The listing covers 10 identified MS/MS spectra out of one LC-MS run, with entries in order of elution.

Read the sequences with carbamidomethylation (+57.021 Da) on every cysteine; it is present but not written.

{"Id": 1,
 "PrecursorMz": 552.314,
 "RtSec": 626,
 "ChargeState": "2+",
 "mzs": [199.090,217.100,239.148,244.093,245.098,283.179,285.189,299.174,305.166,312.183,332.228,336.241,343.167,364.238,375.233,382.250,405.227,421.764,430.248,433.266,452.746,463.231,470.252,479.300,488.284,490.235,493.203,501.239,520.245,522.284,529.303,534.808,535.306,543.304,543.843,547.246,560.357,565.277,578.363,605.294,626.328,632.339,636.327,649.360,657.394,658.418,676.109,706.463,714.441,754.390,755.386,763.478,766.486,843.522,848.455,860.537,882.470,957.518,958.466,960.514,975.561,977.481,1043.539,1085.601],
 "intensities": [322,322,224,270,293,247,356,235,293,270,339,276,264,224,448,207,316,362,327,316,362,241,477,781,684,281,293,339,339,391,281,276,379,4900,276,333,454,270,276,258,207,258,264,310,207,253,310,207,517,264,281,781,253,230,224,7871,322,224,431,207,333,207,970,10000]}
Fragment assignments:
* 860.54 = y8
* 543.30 = precursor-H2O 2+
* 479.30 = y4
* 763.48 = y7
* 488.28 = y9 2+
* 470.25 = b9-H2O 2+
* 332.23 = y3
* 975.56 = y9
* 882.47 = b8-H2O
* 578.36 = y5
* 244.09 = b2
* 754.39 = b7-H2O
* 283.18 = int PGK
* 843.52 = y8-NH3
* 957.52 = b9
* 382.25 = y7 2+
* 706.46 = y6
Best match: QDPGKVFKGK
P(correct): 99%
Mods: none | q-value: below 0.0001 | From protein: Large ribosomal subunit protein uL3 (rplC, Q57CQ8) | Residues whose order the peaks leave open: K8-G9

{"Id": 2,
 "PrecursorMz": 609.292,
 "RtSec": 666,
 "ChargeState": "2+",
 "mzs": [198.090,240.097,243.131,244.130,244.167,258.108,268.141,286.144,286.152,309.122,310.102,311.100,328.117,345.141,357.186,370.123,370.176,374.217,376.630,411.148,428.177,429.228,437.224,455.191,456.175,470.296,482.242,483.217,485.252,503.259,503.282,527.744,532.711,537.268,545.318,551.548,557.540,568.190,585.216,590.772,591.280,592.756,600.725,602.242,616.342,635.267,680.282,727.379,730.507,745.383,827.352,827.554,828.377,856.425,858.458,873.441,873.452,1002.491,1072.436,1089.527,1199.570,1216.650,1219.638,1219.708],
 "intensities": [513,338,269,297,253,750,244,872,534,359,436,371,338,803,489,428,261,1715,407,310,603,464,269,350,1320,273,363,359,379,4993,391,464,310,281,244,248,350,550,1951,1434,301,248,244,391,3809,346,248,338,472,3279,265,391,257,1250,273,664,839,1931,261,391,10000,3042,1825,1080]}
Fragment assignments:
* 503.26 = y4
* 616.34 = y5
* 745.38 = y6
* 585.22 = b5-NH3
* 1002.49 = y8
* 374.22 = y3
* 456.18 = b4-NH3
* 856.43 = y7-NH3
* 345.14 = b3
* 258.11 = int EQ
* 873.44 = y7
* 286.15 = y2-NH3
* 198.09 = b2-H2O
* 357.19 = y3-NH3
* 602.24 = b5
* 1089.53 = y9
* 485.25 = y4-H2O
* 455.19 = b4-H2O
* 240.10 = int EQ-H2O
* 328.12 = b3-NH3
* 727.38 = y6-H2O
* 437.22 = y7 2+
* 827.35 = b7-NH3
Best match: QSEQEIEAQR
P(correct): 99%
Mods: none | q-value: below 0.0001 | From protein: M23ase beta-sheet core domain-containing protein (BruAb1_1817, Q57B52) | Residues whose order the peaks leave open: A8-R10

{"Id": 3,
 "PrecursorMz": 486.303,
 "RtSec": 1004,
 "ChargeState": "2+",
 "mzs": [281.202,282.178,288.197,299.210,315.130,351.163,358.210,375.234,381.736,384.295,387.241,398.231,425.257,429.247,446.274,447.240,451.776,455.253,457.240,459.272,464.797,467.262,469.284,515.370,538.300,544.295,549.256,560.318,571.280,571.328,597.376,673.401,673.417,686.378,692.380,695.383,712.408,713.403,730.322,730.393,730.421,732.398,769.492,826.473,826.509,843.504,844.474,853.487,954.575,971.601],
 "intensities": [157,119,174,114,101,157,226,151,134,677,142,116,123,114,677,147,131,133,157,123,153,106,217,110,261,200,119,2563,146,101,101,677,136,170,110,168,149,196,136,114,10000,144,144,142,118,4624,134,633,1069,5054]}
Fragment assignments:
* 730.42 = y7
* 971.60 = precursor
* 843.50 = y8
* 560.32 = y5
* 446.27 = y4
* 673.40 = y6
* 358.21 = y3-NH3
* 713.40 = y7-NH3
* 281.20 = b3-H2O
* 375.23 = y3
* 712.41 = y7-H2O
* 826.47 = y8-NH3
* 282.18 = b3-NH3
* 299.21 = b3
* 429.25 = y4-NH3
* 597.38 = b6
Best match: KIGINATVR
P(correct): 99%
Mods: none | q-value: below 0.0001 | From protein: ABC transporter, periplasmic substrate-binding protein, hypothetical (BruAb1_0010, Q57G01) | Residues whose order the peaks leave open: T7-R9

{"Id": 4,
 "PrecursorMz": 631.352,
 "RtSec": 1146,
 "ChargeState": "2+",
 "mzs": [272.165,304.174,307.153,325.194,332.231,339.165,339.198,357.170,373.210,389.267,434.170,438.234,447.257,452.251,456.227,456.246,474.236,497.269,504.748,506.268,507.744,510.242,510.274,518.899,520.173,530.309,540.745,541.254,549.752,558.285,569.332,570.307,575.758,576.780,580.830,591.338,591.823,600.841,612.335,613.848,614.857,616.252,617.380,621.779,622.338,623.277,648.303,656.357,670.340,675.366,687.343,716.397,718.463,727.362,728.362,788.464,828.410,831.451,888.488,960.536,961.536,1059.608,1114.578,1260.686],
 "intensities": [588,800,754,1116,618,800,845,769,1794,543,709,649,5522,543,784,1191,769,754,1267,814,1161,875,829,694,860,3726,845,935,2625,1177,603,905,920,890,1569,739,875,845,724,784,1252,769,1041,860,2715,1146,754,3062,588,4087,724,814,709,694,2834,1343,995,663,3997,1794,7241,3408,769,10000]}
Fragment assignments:
* 447.26 = y4
* 675.37 = y6
* 530.31 = y10 2+
* 1059.61 = y10
* 622.34 = precursor-H2O 2+
* 373.21 = b4
* 960.54 = y9
* 580.83 = y11 2+
* 788.46 = y7
* 456.25 = b5-H2O
* 332.23 = y3
* 569.33 = b6-H2O
Best match: TTVATIEVDGKK
P(correct): 99%
Mods: none | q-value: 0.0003 | From protein: Large ribosomal subunit protein bL25 (rplY, Q57BY2) | Residues whose order the peaks leave open: E7-V8, G10-K12

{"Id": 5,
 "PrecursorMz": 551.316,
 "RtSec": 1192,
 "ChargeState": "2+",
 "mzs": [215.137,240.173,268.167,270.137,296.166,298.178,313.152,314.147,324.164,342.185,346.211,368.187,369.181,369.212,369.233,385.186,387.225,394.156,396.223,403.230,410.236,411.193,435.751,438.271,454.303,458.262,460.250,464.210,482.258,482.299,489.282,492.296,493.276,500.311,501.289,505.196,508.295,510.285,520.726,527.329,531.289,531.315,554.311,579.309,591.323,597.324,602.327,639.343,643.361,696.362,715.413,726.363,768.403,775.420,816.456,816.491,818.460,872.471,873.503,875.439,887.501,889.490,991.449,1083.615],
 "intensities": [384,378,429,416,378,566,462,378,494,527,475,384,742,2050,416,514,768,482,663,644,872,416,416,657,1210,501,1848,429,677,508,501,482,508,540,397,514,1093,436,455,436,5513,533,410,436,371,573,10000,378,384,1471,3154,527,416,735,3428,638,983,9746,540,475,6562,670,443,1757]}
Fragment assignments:
* 602.33 = y7
* 887.50 = y10
* 531.29 = y6
* 816.46 = y9
* 715.41 = y8
* 369.21 = b4-H2O
* 460.25 = y5
* 387.23 = b4
* 403.23 = y4
* 500.31 = b5
* 482.30 = b5-H2O
* 346.21 = y3
* 268.17 = b3-H2O
* 215.14 = b2
* 314.15 = int AGGQ
Best match: TLATIAAGGQAK
P(correct): 99%
Mods: none | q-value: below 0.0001 | From protein: Acetylornithine aminotransferase (argD, Q57F57) | Residues whose order the peaks leave open: T1-L2, Q10-K12

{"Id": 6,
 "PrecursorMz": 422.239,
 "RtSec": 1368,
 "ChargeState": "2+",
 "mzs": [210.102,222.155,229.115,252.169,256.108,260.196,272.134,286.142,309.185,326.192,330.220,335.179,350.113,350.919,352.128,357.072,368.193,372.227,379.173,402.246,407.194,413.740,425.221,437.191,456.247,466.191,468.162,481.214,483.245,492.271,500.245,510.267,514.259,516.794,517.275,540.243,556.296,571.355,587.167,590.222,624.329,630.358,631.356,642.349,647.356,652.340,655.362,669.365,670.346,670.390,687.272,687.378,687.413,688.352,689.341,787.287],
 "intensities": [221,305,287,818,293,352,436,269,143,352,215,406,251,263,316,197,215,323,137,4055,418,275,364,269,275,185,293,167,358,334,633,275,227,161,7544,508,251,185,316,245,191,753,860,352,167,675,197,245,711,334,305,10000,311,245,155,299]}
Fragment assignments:
* 687.38 = y6
* 517.28 = y4
* 402.25 = y3
* 630.36 = y5
* 670.35 = y6-NH3
* 500.25 = y4-NH3
* 272.13 = y2-NH3
* 456.25 = int IDIN
* 286.14 = int GID
* 669.37 = b7
Best match: GVGIDINR
P(correct): 99%
Mods: none | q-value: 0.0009 | From protein: Transcriptional regulator, ArsR family (BruAb1_1446, Q57C58) | Residues whose order the peaks leave open: G1-V2, I6-N7

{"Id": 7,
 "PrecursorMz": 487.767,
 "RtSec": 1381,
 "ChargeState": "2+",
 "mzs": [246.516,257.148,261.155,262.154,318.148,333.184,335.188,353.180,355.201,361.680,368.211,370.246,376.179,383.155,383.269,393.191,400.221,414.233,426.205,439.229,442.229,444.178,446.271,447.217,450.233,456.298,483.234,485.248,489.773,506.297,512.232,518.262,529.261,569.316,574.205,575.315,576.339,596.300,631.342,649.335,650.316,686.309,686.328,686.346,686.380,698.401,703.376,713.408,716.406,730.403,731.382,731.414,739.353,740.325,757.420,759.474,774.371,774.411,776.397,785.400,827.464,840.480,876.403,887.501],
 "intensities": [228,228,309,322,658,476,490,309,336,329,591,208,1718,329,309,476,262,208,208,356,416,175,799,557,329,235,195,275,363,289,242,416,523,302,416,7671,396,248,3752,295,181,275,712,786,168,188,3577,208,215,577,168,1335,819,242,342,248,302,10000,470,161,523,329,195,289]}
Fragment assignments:
* 774.41 = y7
* 575.32 = y5
* 703.38 = y6
* 446.27 = y4
* 686.35 = y6-NH3
* 529.26 = b5
* 333.18 = y3
* 442.23 = int LAQE
* 262.15 = y2
* 887.50 = y8
* 400.22 = b4
* 512.23 = b5-NH3
Best match: SLAQEIASR
P(correct): 99%
Mods: none | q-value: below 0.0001 | From protein: 3-oxoacyl-[acyl-carrier-protein] reductase (fabG, Q57EQ9) | Residues whose order the peaks leave open: S8-R9

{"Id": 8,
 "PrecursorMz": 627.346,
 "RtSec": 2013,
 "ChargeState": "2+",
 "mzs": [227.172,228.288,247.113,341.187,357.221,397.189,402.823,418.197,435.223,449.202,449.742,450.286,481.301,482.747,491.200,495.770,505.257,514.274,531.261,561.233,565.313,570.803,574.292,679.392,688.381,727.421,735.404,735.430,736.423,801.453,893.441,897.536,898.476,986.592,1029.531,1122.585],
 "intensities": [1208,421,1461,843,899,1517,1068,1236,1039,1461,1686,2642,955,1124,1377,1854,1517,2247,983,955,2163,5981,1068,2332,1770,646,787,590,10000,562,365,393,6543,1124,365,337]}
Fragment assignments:
* 898.48 = y7
* 570.80 = y9 2+
* 450.29 = y3
* 514.27 = y8 2+
* 565.31 = y4
* 449.74 = y7 2+
* 505.26 = y8-H2O 2+
* 449.20 = int YGID
* 227.17 = b2
* 735.40 = y6
* 1122.59 = y9-H2O
Best match: LLEYGIDFKR
P(correct): 99%
Mods: none | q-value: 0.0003 | From protein: 3-hydroxydecanoyl-[acyl-carrier-protein] dehydratase (fabA, Q57A93) | Residues whose order the peaks leave open: G5-I6, F8-R10

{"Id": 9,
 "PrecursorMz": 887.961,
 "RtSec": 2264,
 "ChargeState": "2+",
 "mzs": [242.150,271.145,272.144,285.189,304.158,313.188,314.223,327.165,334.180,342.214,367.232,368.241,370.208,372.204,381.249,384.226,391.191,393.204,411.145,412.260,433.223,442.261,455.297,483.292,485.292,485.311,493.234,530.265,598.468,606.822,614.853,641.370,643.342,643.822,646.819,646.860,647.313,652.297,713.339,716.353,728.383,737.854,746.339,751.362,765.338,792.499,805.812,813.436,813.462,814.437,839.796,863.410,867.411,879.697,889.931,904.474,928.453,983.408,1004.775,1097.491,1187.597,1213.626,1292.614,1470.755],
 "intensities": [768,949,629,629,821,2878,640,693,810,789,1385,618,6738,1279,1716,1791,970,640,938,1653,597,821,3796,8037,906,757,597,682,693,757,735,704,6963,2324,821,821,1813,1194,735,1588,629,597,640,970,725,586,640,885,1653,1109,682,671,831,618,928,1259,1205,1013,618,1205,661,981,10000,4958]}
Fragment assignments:
* 1292.61 = y13
* 483.29 = b6
* 370.21 = b5
* 455.30 = a6
* 313.19 = b4
* 367.23 = int GIPV
* 983.41 = y10
* 342.21 = a5
* 242.15 = b3
* 765.34 = y8
* 792.50 = b9
Best match: AVAAGIPVISMNSGSDASK
P(correct): 90%
Mods: none | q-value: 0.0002 | From protein: Sugar ABC transporter, periplasmic sugar-binding protein (BruAb1_1340, Q57CG2) | Residues whose order the peaks leave open: A1-A3, P7-I9, S10-M11, N12-K19

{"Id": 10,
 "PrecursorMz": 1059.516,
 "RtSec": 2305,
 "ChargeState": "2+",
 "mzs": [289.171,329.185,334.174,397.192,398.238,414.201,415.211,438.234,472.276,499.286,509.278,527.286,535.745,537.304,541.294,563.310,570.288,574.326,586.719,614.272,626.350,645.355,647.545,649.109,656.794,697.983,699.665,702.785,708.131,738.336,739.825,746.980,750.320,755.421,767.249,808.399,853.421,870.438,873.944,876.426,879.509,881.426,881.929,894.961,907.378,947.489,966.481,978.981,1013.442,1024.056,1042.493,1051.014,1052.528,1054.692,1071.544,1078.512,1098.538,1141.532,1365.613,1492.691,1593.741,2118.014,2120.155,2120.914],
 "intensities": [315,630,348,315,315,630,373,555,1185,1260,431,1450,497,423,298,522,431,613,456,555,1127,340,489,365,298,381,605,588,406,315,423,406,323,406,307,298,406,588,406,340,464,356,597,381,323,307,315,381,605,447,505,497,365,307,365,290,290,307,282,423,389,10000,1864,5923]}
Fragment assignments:
* 2118.01 = precursor
* 527.29 = b6
* 499.29 = a6
* 472.28 = y4
* 626.35 = b7
* 414.20 = b5
* 881.93 = y17 2+ isotope
* 1051.01 = precursor-NH3 2+
* 509.28 = b6-H2O
* 1492.69 = y14
* 881.43 = y17 2+
* 738.34 = y14-NH3 2+
* 966.48 = y19 2+
* 947.49 = y9
* 1078.51 = y10
Best match: EGAVGIVQDGNMATMATPDIK
P(correct): 90%
Mods: none | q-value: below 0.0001 | From protein: Lipoprotein, Bmp family (BruAb2_0010, Q57A71) | Residues whose order the peaks leave open: E1-G2, A3-V4, Q8-N11, A13-T17, P18-K21

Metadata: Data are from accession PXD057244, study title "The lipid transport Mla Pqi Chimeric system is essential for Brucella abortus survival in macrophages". The biological material was derived from Brucella abortus. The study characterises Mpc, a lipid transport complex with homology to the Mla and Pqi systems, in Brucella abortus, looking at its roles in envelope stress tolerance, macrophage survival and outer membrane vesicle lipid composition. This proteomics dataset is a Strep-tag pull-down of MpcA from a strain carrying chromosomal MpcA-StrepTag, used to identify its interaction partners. Protein cleavage by trypsin. Acquisition instrument: timsTOF Pro.